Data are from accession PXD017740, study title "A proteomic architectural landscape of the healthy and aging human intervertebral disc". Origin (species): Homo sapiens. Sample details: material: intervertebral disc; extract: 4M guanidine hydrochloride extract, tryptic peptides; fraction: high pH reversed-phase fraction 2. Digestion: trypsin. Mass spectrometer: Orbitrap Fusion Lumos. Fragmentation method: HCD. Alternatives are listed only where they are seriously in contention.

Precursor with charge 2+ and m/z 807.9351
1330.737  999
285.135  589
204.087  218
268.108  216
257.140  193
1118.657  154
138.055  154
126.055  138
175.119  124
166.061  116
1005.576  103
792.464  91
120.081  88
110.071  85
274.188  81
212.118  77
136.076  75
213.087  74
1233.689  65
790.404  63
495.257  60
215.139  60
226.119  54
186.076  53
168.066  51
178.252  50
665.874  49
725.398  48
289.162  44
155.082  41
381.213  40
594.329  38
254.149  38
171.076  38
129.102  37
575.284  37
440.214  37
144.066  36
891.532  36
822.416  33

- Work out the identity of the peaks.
  175.119: y(1) +R, 274.188: y(2) +V, 792.464: y(6), 891.532: y(7) +V, 1005.576: y(8) +N, 1118.657: y(9) +I, 1233.689: y(10) +D, 1330.737: y(11) +P, 665.874: y(11)++, 285.135: b(2) +FH, 725.398: y(12)-H2O++, 257.140: a(2), 213.087: internal PD, 440.214: internal PDIN, 110.071: imm H, 120.081: imm F, 136.076: imm Y

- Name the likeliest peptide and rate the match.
  FHPDINVYIIEVR
Assignment confidence: confident
Other candidates: none in contention

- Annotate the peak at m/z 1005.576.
  Assignment for m/z 1005.576: y(8), i.e. the last 8 residues (NVYIIEVR), charge 1+.

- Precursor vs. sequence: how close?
  Compared with the calculated m/z (807.9356), the error amounts to -0.6 ppm.

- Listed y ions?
  y1, y2, y6, y7, y8, y9, y10 and y11.

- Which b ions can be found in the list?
  b2.